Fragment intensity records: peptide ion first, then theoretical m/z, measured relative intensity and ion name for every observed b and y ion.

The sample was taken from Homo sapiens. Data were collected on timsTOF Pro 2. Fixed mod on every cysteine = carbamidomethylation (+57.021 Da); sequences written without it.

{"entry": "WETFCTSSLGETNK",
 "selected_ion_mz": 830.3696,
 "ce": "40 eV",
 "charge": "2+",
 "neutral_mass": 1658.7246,
 "peaks": {"316.129": [25, "b2"], "362.203": [27, "y3"], "417.177": [51, "b3"], "491.246": [53, "y4"], "548.267": [25, "y5"], "564.245": [32, "b4"], "661.352": [51, "y6"], "724.276": [16, "b5"], "748.384": [40, "y7"], "825.324": [23, "b6"], "835.416": [60, "y8"], "912.356": [29, "b7"], "936.463": [21, "y9"], "999.388": [29, "b8"], "1096.494": [100, "y10"], "1243.562": [33, "y11"], "1344.610": [44, "y12"]}}

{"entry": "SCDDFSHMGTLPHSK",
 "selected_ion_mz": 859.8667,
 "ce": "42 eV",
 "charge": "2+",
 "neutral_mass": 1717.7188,
 "peaks": {"468.257": [81, "y4"], "581.341": [34, "y5"], "682.388": [57, "y6"], "712.224": [100, "b6"], "739.410": [77, "y7"], "849.283": [88, "b7"], "870.450": [20, "y8"], "980.324": [76, "b8"], "1037.345": [72, "b9"]}}

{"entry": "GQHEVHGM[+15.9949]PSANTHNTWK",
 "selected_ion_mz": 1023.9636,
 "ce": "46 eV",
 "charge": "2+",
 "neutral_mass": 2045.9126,
 "peaks": {"452.189": [80, "b4"], "548.283": [55, "y4"], "551.257": [7, "b5"], "688.316": [100, "b6"], "1359.611": [55, "y12"], "1496.670": [46, "y13"]}}

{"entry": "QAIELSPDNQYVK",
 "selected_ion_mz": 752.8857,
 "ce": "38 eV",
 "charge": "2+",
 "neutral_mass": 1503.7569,
 "peaks": {"313.187": [69, "b3"], "442.230": [83, "b4"], "537.303": [43, "y4"], "555.314": [58, "b5"], "863.426": [51, "y7"], "950.458": [100, "y8"], "1063.542": [48, "y9"], "1192.584": [51, "y10"]}}

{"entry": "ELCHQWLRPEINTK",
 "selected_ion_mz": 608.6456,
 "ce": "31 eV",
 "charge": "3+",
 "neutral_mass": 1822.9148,
 "peaks": {"362.203": [48, "y3"], "485.788": [57, "y8^2"], "540.224": [30, "b4"], "562.277": [64, "b8^2"], "578.827": [83, "y9^2"], "610.803": [18, "b9^2"], "642.857": [100, "y10^2"], "668.282": [40, "b5"], "701.383": [41, "y6"], "711.386": [61, "y11^2"], "788.888": [36, "b12^2"], "791.401": [68, "y12^2"], "847.943": [72, "y13^2"], "854.361": [17, "b6"], "1156.647": [36, "y9"]}}

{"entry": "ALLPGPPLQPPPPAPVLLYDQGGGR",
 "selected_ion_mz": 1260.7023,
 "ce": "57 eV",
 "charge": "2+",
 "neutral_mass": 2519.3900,
 "peaks": {"452.287": [100, "b5"], "474.242": [61, "y5"], "549.340": [52, "b6"], "646.392": [92, "b7"], "752.332": [55, "y7"], "759.476": [78, "b8"], "865.416": [69, "y8"], "887.535": [78, "b9"], "978.500": [77, "y9"], "984.588": [41, "b10"], "1081.641": [79, "b11"], "1174.621": [84, "y11"], "1245.659": [72, "y12"], "1342.711": [86, "y13"], "1536.817": [53, "y15"], "1633.870": [52, "y16"]}}

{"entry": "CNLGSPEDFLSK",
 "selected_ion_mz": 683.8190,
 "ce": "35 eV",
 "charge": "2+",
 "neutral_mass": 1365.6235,
 "peaks": {"275.081": [59, "b2"], "347.229": [81, "y3"], "388.165": [44, "b3"], "494.297": [37, "y4"], "609.324": [50, "y5"], "738.367": [23, "y6"], "835.420": [80, "y7"], "922.452": [100, "y8"], "979.473": [55, "y9"], "1092.557": [54, "y10"]}}

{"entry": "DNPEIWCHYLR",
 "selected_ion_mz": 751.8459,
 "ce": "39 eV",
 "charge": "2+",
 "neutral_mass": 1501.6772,
 "peaks": {"451.266": [32, "y3"], "456.173": [62, "b4"], "569.257": [58, "b5"], "588.325": [58, "y4"], "748.356": [77, "y5"], "934.435": [100, "y6"], "1047.519": [32, "y7"], "1176.562": [73, "y8"], "1273.615": [64, "y9"]}}

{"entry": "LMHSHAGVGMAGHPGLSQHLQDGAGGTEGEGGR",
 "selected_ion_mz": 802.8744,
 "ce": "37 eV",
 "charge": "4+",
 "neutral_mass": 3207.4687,
 "peaks": {"382.191": [66, "b3"], "575.268": [85, "b12^2"], "606.282": [91, "b5"], "643.798": [58, "b13^2"], "734.340": [55, "b7"], "884.914": [29, "y18^2"], "884.922": [65, "b18^2"], "947.418": [47, "y11"], "961.951": [100, "y20^2"], "1062.445": [25, "y12"], "1092.508": [28, "b11"], "1149.529": [42, "b12"], "1190.503": [42, "y13"]}}

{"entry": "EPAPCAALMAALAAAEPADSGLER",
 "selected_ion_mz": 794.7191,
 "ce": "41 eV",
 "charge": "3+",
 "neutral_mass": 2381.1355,
 "peaks": {"422.712": [75, "y8^2"], "561.299": [79, "y5"], "650.331": [33, "y13^2"], "676.326": [82, "y6"], "747.363": [100, "y7"], "810.381": [22, "b8"], "844.416": [65, "y8"], "941.422": [45, "b9"], "973.458": [68, "y9"], "1044.496": [10, "y10"], "1115.533": [48, "y11"], "1186.570": [75, "y12"]}}

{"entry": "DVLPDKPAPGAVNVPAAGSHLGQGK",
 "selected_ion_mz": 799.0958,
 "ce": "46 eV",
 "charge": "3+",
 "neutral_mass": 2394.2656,
 "peaks": {"502.298": [58, "y5"], "511.773": [76, "y11^2"], "687.375": [65, "b14^2"], "783.411": [44, "y8"], "836.451": [6, "b8"], "925.485": [100, "y10"], "947.495": [62, "b20^2"], "990.525": [46, "b10"], "1022.538": [94, "y11"], "1034.550": [63, "y22^2"], "1235.649": [44, "y13"], "1274.674": [52, "b13"]}}

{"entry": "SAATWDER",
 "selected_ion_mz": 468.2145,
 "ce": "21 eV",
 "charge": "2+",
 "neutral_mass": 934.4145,
 "peaks": {"331.161": [75, "b4"], "419.188": [87, "y3"], "605.268": [100, "y4"], "706.315": [63, "y5"], "777.353": [89, "y6"], "848.390": [34, "y7"]}}

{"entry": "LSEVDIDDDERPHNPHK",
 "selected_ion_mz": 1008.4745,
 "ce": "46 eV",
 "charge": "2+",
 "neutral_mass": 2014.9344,
 "peaks": {"284.172": [86, "y2"], "772.372": [83, "b7"], "887.399": [57, "b8"], "1002.426": [100, "b9"], "1014.523": [81, "y8"], "1635.724": [82, "b14"]}}

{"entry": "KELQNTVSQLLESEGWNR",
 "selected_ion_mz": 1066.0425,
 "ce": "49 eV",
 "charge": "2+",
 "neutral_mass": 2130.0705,
 "peaks": {"289.162": [56, "y2"], "475.241": [57, "y3"], "532.263": [95, "y4"], "613.330": [63, "b5"], "661.305": [55, "y5"], "714.378": [71, "b6"], "748.337": [100, "y6"], "813.446": [90, "b7"], "877.380": [80, "y7"], "900.479": [71, "b8"], "990.464": [45, "y8"], "1103.548": [79, "y9"], "1318.639": [57, "y11"], "1417.707": [59, "y12"]}}